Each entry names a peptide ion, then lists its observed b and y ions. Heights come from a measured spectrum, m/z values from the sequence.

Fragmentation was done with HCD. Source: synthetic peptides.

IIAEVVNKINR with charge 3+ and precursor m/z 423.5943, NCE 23
(175.119 0.01) y1,
(227.175 0.08) b2,
(265.674 0.01) y4²⁺,
(289.162 0.01) y2,
(298.213 0.01) b3,
(322.696 0.01) y5²⁺,
(372.230 0.01) y6²⁺,
(402.246 0.01) y3,
(421.764 0.05) y7²⁺,
(427.255 0.01) b4,
(486.285 0.04) y8²⁺,
(521.804 1.00) y9²⁺,
(526.324 0.01) b5,
(530.341 0.01) y4,
(578.346 0.28) y10²⁺,
(644.384 0.03) y5,
(743.452 0.02) y6,
(842.521 0.01) y7,
(971.563 0.01) y8

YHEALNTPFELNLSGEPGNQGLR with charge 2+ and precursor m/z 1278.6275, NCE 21
(175.119 0.20) y1,
(301.130 0.26) b2,
(345.224 0.13) y3,
(430.172 0.26) b3,
(473.283 0.07) y4,
(501.209 0.21) b4,
(587.326 0.03) y5,
(614.293 0.36) b5,
(728.336 0.29) b6,
(741.400 1.00) y7,
(829.384 0.64) b7,
(870.443 0.05) y8,
(927.464 0.17) y9,
(1014.496 0.31) y10,
(1073.505 0.07) b9,
(1127.580 0.11) y11,
(1128.566 0.16) y21²⁺,
(1197.096 0.05) y22²⁺,
(1202.548 0.14) b10,
(1241.623 0.21) y12,
(1315.632 0.14) b11,
(1354.707 0.13) y13,
(1429.675 0.08) b12,
(1483.750 0.06) y14,
(1542.759 0.13) b13,
(1629.791 0.07) b14,
(1630.818 0.07) y15,
(1727.871 0.46) y16,
(1815.855 0.31) b16,
(1828.919 0.12) y17,
(1912.908 0.03) b17,
(1942.962 0.10) y18

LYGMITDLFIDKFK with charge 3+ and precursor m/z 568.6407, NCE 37
(147.113 0.16) y1,
(277.155 0.27) b2,
(294.181 0.47) y2,
(334.176 0.34) b3,
(399.231 0.02) y6²⁺,
(422.276 0.59) y3,
(455.773 0.04) y7²⁺,
(465.217 0.09) b4,
(513.287 0.05) y8²⁺,
(537.303 0.67) y4,
(563.811 0.14) y9²⁺,
(578.301 0.02) b5,
(620.353 0.09) y10²⁺,
(650.387 0.65) y5,
(714.384 0.11) y12²⁺,
(794.375 0.07) b7,
(797.456 0.74) y6,
(910.540 0.43) y7,
(1025.567 0.55) y8,
(1126.614 1.00) y9,
(1239.698 0.21) y10,
(1427.760 0.02) y12

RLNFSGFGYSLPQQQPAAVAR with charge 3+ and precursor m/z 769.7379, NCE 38
(175.119 0.24) y1,
(246.156 0.13) y2,
(266.156 0.02) b4²⁺,
(270.192 0.02) b2,
(292.679 0.05) y6²⁺,
(345.224 0.09) y3,
(384.235 0.04) b3,
(416.262 0.09) y4,
(487.299 0.07) y5,
(531.304 0.04) b4,
(533.294 0.12) y10²⁺,
(565.275 0.02) b10²⁺,
(584.352 1.00) y6,
(618.336 0.04) b5,
(675.357 0.22) b6,
(712.410 0.29) y7,
(822.426 0.21) b7,
(840.469 0.33) y8,
(862.431 0.04) b15²⁺,
(879.447 0.37) b8,
(968.527 0.12) y9,
(1042.510 0.07) b9,
(1065.580 0.79) y10,
(1129.542 0.25) b10,
(1178.664 0.02) y11,
(1242.627 0.14) b11,
(1265.696 0.02) y12

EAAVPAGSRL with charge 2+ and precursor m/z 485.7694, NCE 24
(201.087 0.04) b2,
(272.124 0.21) b3,
(300.677 0.19) y6²⁺,
(350.211 0.03) y7²⁺,
(371.193 0.13) b4,
(375.235 0.01) y3,
(432.257 0.02) y4,
(468.245 0.01) b5,
(503.294 0.02) y5,
(600.346 1.00) y6,
(699.415 0.04) y7,
(770.452 0.05) y8

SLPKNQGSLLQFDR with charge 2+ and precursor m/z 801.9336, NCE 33
(175.119 0.14) y1,
(201.123 0.04) b2,
(290.146 0.03) y2,
(437.214 0.06) y3,
(468.251 0.04) y8²⁺,
(540.314 0.03) b5,
(565.273 0.08) y4,
(653.349 0.12) y11²⁺,
(668.373 0.02) b6,
(678.357 0.07) y5,
(701.875 1.00) y12²⁺,
(725.394 0.02) b7,
(758.418 0.04) y13²⁺,
(791.441 0.05) y6,
(878.473 0.07) y7,
(935.495 0.26) y8,
(1063.553 0.19) y9,
(1177.596 0.50) y10,
(1305.691 0.08) y11,
(1402.744 0.11) y12

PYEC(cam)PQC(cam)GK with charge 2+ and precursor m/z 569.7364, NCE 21
(147.113 0.01) y1,
(204.134 0.08) y2,
(261.123 0.60) b2,
(364.165 0.08) y3,
(390.166 0.43) b3,
(439.678 0.03) y7²⁺,
(492.223 0.01) y4,
(521.210 0.12) y8²⁺,
(550.197 0.32) b4,
(589.276 0.53) y5,
(749.307 0.47) y6,
(775.308 0.05) b6,
(878.349 1.00) y7,
(935.339 0.06) b7,
(1041.413 0.26) y8

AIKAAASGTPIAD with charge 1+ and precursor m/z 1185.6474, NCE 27
(185.128 0.01) b2,
(313.223 0.01) b3,
(318.166 0.01) y3,
(384.261 0.09) b4,
(415.219 0.29) y4,
(455.298 0.12) b5,
(516.266 0.06) y5,
(526.335 0.26) b6,
(613.367 0.20) b7,
(660.320 0.05) y7,
(670.388 0.12) b8,
(731.357 0.10) y8,
(771.436 1.00) b9,
(802.394 0.06) y9,
(868.489 0.08) b10,
(873.431 0.05) y10,
(981.573 0.27) b11,
(1001.526 0.11) y11,
(1052.610 0.30) b12

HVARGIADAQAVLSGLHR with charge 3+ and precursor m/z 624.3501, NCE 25
(175.119 0.05) y1,
(237.135 0.07) b2,
(285.161 0.02) y5²⁺,
(312.178 0.04) y2,
(341.703 0.07) y6²⁺,
(353.211 0.02) b7²⁺,
(391.238 0.09) y7²⁺,
(410.725 0.12) b8²⁺,
(425.262 0.02) y3,
(426.756 0.05) y8²⁺,
(446.243 0.09) b9²⁺,
(482.283 0.20) y4,
(490.785 0.03) y9²⁺,
(510.273 0.49) b10²⁺,
(526.304 0.04) y10²⁺,
(545.791 1.00) b11²⁺,
(569.315 0.41) y5,
(583.817 0.01) y11²⁺,
(595.325 0.67) b12²⁺,
(619.336 0.03) y12²⁺,
(634.378 0.01) b6,
(651.867 0.22) b13²⁺,
(682.399 0.50) y6,
(695.383 0.11) b14²⁺,
(705.415 0.01) b7,
(723.894 0.02) b15²⁺,
(780.436 0.02) b16²⁺,
(781.468 0.26) y7,
(817.958 0.12) y16²⁺,
(820.442 0.05) b8,
(848.966 0.07) b17²⁺,
(852.505 0.22) y8,
(867.492 0.07) y17²⁺,
(891.480 0.08) b9,
(980.564 0.04) y9,
(1019.538 0.05) b10,
(1051.601 0.04) y10,
(1090.575 0.06) b11,
(1189.644 0.04) b12,
(1302.728 0.01) b13

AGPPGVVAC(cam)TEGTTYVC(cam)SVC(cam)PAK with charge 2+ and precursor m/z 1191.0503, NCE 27
(226.119 0.02) b3,
(315.203 0.08) y3,
(475.233 0.07) y4,
(479.261 0.17) b6,
(578.330 0.18) b7,
(649.367 0.11) b8,
(661.334 0.03) y6,
(821.364 0.04) y7,
(920.433 0.03) y8,
(1039.488 0.03) b11,
(1127.021 1.00) y21²⁺,
(1155.532 0.03) y22²⁺,
(1184.544 0.03) y10,
(1342.613 0.10) y12,
(1471.656 0.04) y13,
(1572.703 0.08) y14,
(1732.734 0.04) y15,
(1803.771 0.08) y16,
(1902.839 0.04) y17

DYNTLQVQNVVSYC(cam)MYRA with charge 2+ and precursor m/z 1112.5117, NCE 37
(279.098 0.25) b2,
(393.140 0.16) b3,
(409.219 0.15) y3,
(494.188 0.63) b4,
(700.291 0.26) y5,
(863.354 0.23) y6,
(916.445 0.17) y15²⁺,
(950.386 1.00) y7,
(1049.454 0.83) y8,
(1148.523 0.29) y9,
(1262.566 0.50) y10,
(1390.624 0.82) y11,
(1489.693 0.58) y12

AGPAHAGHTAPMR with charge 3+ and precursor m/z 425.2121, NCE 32
(129.066 0.21) b2,
(175.119 1.00) y1,
(226.119 0.20) b3,
(350.170 0.31) b8²⁺,
(356.682 0.21) y6²⁺,
(403.212 1.00) y3,
(420.711 0.20) y8²⁺,
(474.249 0.62) y4,
(489.240 0.86) y9²⁺,
(524.759 0.30) y10²⁺,
(573.285 0.45) y11²⁺,
(575.297 0.73) y5,
(769.377 0.63) y7,
(840.414 0.67) y8

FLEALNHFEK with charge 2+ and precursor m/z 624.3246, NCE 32
(147.113 0.12) y1,
(261.160 0.59) b2,
(276.155 0.05) y2,
(337.666 0.01) y5²⁺,
(390.202 0.16) b3,
(394.208 0.02) y6²⁺,
(423.224 0.14) y3,
(429.727 0.06) y7²⁺,
(461.239 0.08) b4,
(494.248 0.14) y8²⁺,
(550.790 0.20) y9²⁺,
(560.283 0.19) y4,
(574.324 0.01) b5,
(674.326 0.26) y5,
(688.366 0.01) b6,
(787.410 0.25) y6,
(825.425 0.05) b7,
(858.447 0.51) y7,
(972.494 0.03) b8,
(987.489 1.00) y8,
(1100.573 0.12) y9,
(1101.536 0.08) b9